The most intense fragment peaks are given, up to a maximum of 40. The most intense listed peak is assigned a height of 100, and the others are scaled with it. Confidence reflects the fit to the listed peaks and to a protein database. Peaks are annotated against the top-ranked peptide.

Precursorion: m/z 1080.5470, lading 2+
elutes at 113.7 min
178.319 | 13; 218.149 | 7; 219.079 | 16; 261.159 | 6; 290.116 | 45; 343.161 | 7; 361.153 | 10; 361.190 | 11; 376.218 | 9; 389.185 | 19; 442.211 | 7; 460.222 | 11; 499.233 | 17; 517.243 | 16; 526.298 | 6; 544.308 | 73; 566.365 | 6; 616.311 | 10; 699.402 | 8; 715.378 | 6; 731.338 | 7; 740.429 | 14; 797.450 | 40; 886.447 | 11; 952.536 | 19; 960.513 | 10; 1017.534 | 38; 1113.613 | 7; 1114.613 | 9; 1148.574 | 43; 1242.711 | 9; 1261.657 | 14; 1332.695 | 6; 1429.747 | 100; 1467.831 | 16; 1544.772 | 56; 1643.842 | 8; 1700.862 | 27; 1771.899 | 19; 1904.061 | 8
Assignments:
y3 +TQK	376.22
y5 +PA	544.31
y7 +PV	740.43
y8 +G	797.45
y9 +Y	960.51
y10 +G	1017.53
y11 +M	1148.57
y12 +I	1261.66
y13 +A	1332.70
y14 +P	1429.75
y14^2+	715.38
y15 +D	1544.77
y16 +V	1643.84
y17 +G	1700.86
y18 +A	1771.90
y18^2+	886.45
b2 +SM	219.08
b3 +A	290.12
b4 +V	389.19
b5 +A	460.22
b6 +G	517.24
b7 +V	616.31
b8 +D	731.34
y5-H2O	526.30
b5-H2O	442.21
b6-H2O	499.23
a4	361.19
internal AGVD	343.16
Call: SMAVAGVDPAIMGYGPVPATQK
Estimated confidence: firm
Modifications: none
Elemental formula: C95H154N24O29S2
Calculated monoisotopic mass: 2159.0755 Da
Intensity explained: 85%
Backbone bonds with an ion: 16 of 21
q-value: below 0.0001
Measured neutral mass: 2159.079 Da

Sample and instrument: Experimental condition: organism: Homo sapiens; method: Orbitrap Fusion Lumos, trypsin digest, EThcD. Proteins were cut into peptides with trypsin. Fragmentation technique: HCD.